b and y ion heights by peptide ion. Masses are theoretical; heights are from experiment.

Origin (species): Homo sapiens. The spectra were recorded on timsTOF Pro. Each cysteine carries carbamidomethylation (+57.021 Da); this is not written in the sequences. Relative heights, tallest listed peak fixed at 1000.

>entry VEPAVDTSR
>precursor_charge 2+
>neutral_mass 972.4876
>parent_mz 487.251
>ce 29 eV
#m/z|height|annotation
229.118|130|b2
262.151|81|y2
363.199|240|y3
478.226|203|y4
577.294|530|y5
648.331|519|y6
745.384|1000|y7
874.427|67|y8

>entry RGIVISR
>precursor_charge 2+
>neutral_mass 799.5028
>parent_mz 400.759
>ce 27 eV
#m/z|height|annotation
327.214|173|b3
375.235|139|y3
426.282|1000|b4
474.303|478|y4
539.366|157|b5
587.388|307|y5
626.398|414|b6
644.409|611|y6

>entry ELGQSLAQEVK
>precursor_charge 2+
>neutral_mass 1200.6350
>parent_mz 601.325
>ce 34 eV
#m/z|height|annotation
375.224|762|y3
503.282|469|y4
574.320|512|y5
628.330|579|b6
687.404|439|y6
774.436|695|y7
902.494|402|y8
959.516|1000|y9

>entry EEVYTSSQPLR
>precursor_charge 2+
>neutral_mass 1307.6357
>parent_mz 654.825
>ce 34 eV
#m/z|height|annotation
385.256|1000|y3
513.314|341|y4
600.346|406|y5
622.272|368|b5
687.378|989|y6
788.426|868|y7
951.489|253|y8
1050.558|379|y9

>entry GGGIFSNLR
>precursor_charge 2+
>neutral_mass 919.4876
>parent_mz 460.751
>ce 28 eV
#m/z|height|annotation
402.246|229|y3
489.278|576|y4
636.346|1000|y5
749.430|214|y6
806.452|248|y7

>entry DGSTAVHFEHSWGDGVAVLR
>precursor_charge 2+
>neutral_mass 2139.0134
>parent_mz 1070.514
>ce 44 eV
#m/z|height|annotation
288.203|1000|y2
531.241|643|b6
614.398|902|y6
668.300|643|b7
972.526|312|y9
1325.660|447|y12
1609.787|295|y14

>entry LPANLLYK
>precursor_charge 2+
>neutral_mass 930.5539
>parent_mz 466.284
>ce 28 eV
#m/z|height|annotation
396.224|872|b4
509.308|504|b5
650.387|312|y5
721.424|536|y6
818.477|1000|y7

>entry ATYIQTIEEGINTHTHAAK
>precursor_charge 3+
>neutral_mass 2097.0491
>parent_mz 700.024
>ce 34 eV
#m/z|height|annotation
332.680|1000|y6(2+)
449.239|618|b4
527.294|377|y5
577.298|127|b5
654.321|461|y12(2+)
664.353|196|y6
710.863|402|y13(2+)
761.386|495|y14(2+)
765.400|451|y7
825.416|520|y15(2+)
881.958|554|y16(2+)
963.489|701|y17(2+)
1049.549|304|y10
1178.591|402|y11
1521.766|191|y14

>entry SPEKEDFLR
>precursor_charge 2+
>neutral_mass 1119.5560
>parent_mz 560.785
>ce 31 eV
#m/z|height|annotation
288.203|580|y2
435.271|483|y3
550.298|1000|y4
679.341|244|y5
686.299|335|b6
807.436|477|y6
936.479|312|y7
946.452|386|b8

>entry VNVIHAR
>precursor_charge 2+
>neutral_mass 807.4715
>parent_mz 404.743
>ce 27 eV
#m/z|height|annotation
313.187|449|b3
383.215|517|y3
496.299|878|y4
595.367|1000|y5
709.410|891|y6

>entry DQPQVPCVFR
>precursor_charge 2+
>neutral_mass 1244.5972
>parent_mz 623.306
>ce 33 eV
#m/z|height|annotation
469.204|915|b4
678.339|1000|y5
777.408|927|y6
905.466|988|y7
1002.519|890|y8